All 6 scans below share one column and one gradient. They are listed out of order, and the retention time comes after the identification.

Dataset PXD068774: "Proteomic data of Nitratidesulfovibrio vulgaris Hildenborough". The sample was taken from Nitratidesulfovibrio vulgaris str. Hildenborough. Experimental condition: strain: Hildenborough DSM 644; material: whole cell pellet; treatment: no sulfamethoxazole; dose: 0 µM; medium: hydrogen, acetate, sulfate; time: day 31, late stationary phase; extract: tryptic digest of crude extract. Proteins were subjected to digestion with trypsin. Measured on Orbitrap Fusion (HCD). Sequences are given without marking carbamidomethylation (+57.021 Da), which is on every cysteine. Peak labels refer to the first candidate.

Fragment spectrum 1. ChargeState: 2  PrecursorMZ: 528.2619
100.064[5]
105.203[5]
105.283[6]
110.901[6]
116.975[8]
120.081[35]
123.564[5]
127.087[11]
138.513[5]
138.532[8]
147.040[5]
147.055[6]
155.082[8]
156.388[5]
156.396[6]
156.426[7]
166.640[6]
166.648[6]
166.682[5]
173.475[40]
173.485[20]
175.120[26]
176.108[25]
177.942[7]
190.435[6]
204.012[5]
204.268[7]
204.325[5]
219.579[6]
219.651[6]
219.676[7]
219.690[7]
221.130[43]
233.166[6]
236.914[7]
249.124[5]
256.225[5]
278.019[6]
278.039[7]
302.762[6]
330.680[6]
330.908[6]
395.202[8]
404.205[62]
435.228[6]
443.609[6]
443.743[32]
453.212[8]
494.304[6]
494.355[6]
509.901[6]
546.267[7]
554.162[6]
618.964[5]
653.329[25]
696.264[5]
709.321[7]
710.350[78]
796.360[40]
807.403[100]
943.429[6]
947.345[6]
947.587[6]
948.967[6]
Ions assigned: [(175.120, "y1"), (453.212, "y3"), (653.329, "y5"), (710.350, "y6"), (807.403, "y7"), (404.205, "y7++"), (249.124, "b2"), (395.202, "y7-H2O++"), (221.130, "a2"), (127.087, "int(PG-CO)"), (155.082, "int(PG)"), (120.081, "immonium F")]
Plausible peptides:
1. FTPGSLYDR, 0.99
Eluted at 42.7 min

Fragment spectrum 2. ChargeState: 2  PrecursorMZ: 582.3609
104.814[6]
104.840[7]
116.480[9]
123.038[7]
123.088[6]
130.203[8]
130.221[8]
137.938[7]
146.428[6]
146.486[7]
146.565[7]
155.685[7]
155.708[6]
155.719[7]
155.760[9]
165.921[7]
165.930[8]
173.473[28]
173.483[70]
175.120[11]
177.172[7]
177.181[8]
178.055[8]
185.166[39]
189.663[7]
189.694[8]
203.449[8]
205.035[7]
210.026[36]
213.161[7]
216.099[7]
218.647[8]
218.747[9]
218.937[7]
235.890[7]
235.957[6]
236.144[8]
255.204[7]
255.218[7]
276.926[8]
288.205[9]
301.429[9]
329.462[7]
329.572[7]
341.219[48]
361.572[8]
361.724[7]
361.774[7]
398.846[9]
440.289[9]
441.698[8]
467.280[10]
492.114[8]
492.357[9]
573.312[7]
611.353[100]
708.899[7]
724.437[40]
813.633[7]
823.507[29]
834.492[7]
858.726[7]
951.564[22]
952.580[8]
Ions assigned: [(175.120, "y1"), (288.205, "y2"), (611.353, "y5"), (724.437, "y6"), (823.507, "y7"), (951.564, "y8"), (213.161, "b2"), (341.219, "b3"), (440.289, "b4"), (467.280, "y8-H2O++"), (185.166, "a2")]
Plausible peptides:
1. VIQVLPPELR, 0.99
Eluted at 70.6 min

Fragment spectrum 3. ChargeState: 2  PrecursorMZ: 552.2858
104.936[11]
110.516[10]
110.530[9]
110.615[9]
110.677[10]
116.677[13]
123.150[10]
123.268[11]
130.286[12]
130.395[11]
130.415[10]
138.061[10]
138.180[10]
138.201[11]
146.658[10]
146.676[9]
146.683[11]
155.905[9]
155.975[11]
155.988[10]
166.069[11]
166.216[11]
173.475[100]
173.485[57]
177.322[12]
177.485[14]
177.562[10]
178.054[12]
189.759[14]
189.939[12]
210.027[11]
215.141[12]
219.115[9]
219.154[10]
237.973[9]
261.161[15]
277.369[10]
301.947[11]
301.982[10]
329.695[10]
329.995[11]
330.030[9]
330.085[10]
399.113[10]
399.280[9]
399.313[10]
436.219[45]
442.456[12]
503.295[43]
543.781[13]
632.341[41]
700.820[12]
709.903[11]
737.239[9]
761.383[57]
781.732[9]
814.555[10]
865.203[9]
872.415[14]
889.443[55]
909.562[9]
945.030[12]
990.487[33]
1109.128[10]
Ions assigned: [(503.295, "y5"), (632.341, "y6"), (761.383, "y7"), (889.443, "y8"), (990.487, "y9"), (215.141, "b2"), (872.415, "y8-NH3"), (436.219, "y8-H2O++"), (543.781, "p-NH3++")]
Plausible peptides:
1. ITQEEASLGR, 0.98
Eluted at 20.2 min

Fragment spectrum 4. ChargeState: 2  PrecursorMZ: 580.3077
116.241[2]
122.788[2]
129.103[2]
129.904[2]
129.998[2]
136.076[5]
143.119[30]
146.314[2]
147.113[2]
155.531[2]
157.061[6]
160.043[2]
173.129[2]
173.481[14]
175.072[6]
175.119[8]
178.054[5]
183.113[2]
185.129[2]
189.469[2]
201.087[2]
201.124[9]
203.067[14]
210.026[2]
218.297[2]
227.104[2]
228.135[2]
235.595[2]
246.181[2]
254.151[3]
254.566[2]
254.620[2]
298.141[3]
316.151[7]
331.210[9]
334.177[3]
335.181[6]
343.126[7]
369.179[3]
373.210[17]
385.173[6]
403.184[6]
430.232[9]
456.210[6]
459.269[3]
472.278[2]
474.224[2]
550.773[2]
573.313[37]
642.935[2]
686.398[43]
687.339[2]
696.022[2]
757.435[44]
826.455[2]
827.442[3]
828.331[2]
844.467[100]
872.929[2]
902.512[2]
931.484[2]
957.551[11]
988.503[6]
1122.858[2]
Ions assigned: [(175.119, "y1"), (331.210, "y3"), (459.269, "y4"), (573.313, "y5"), (686.398, "y6"), (757.435, "y7"), (844.467, "y8"), (957.551, "y9"), (203.067, "b2"), (316.151, "b3"), (403.184, "b4"), (474.224, "b5"), (826.455, "y8-H2O"), (827.442, "y8-NH3"), (298.141, "b3-H2O"), (385.173, "b4-H2O"), (456.210, "b5-H2O"), (175.072, "a2"), (173.129, "int(IS-CO)"), (183.113, "int(IS-H2O)"), (185.129, "int(AL)"), (201.124, "int(IS)"), (228.135, "int(LN)")]
Plausible peptides:
1. SDISALNQGVR, 0.99
Eluted at 33.1 min

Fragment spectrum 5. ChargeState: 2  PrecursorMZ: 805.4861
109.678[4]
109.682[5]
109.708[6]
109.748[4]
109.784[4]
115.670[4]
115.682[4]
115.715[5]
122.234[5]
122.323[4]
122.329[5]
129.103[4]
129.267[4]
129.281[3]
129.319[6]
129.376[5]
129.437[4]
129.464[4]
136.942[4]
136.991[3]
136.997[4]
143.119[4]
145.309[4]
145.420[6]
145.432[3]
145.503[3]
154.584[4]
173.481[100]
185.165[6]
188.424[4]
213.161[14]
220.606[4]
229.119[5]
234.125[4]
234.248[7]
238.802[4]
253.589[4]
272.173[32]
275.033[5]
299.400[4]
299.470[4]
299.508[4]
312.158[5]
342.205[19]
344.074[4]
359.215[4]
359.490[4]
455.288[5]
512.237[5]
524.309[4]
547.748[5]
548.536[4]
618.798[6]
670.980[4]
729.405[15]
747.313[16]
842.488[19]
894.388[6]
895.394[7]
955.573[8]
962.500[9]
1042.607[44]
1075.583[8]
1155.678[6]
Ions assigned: [(729.405, "y6"), (842.488, "y7"), (955.573, "y8"), (1042.607, "y9"), (213.161, "b2"), (342.205, "b3"), (455.288, "b4"), (185.165, "a2")]
Plausible peptides:
1. IVELLSLIQQQVAR, 0.99
Eluted at 110.3 min

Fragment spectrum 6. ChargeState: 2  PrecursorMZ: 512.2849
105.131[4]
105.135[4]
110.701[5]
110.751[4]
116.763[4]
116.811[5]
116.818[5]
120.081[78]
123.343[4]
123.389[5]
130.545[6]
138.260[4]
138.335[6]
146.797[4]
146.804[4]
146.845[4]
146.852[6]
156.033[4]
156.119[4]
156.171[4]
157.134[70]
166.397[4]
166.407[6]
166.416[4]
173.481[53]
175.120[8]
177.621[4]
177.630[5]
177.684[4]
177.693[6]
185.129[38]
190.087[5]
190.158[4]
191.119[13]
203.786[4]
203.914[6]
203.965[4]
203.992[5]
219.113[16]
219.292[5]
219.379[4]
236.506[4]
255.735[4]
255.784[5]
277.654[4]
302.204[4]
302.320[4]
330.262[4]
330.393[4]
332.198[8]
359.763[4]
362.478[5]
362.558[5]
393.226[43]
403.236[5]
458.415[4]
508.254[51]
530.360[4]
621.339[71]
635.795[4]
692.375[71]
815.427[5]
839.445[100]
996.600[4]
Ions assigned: [(175.120, "y1"), (393.226, "y3"), (508.254, "y4"), (621.339, "y5"), (692.375, "y6"), (839.445, "y7"), (185.129, "b2"), (332.198, "b3"), (403.236, "b4"), (157.134, "a2"), (191.119, "int(FA-CO)"), (219.113, "int(FA)"), (120.081, "immonium F")]
Plausible peptides:
1. ALFAIDFAR, 0.99
Eluted at 85.6 min